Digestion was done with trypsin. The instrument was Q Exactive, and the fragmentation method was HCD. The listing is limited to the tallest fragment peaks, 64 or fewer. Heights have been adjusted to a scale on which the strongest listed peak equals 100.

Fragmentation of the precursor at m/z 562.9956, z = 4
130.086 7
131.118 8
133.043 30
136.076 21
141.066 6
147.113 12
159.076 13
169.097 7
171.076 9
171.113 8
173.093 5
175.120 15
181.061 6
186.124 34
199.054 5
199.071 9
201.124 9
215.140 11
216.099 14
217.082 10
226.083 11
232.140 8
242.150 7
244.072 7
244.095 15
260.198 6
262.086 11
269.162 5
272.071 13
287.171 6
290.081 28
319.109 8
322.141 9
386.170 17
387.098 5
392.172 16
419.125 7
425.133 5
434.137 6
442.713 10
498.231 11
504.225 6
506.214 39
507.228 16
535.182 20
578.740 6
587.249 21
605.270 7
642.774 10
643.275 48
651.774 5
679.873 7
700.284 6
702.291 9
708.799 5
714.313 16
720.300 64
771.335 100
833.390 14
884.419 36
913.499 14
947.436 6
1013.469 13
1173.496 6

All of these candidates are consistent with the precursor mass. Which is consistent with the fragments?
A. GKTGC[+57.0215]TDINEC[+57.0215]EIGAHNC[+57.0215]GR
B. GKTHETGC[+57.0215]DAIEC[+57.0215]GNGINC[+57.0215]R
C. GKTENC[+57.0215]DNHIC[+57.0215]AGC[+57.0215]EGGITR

Option: A; peptide: GKTGC[+57.0215]TDINEC[+57.0215]EIGAHNC[+57.0215]GR.

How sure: 0.99
Peak labels:
771.335: y7
720.300: b7
643.275: y5
506.214: y4
884.419: y8
186.124: b2
133.043: immonium C(cam)
290.081: int(EC[+57.0215])
587.249: y10^2
386.170: y7^2
392.172: y3
507.228: y9^2
714.313: y6
244.095: int(NE)
175.120: y1
216.099: int(NE-CO)
833.390: b8
159.076: int(TG)
1013.469: y9
272.071: int(EC[+57.0215]-H2O)
498.231: y9-H2O^2
262.086: int(C[+57.0215]T)
226.083: int(NE-H2O)
217.082: int(TD)
442.713: y8^2
642.774: y11-H2O^2
702.291: b7-H2O
199.071: int(TD-H2O)
322.141: y5^2
319.109: int(TGC[+57.0215])
232.140: y2
171.113: int(IG)
419.125: int(EC[+57.0215]E)
169.097: b2-NH3
605.270: b6
242.150: int(IGA)
504.225: b5
1173.496: y10
700.284: y12-NH3^2
578.740: y10-NH3^2
947.436: b9
141.066: int(TG-H2O)
287.171: b3
434.137: int(GC[+57.0215]TD)
708.799: y12^2
269.162: b3-H2O
651.774: y11^2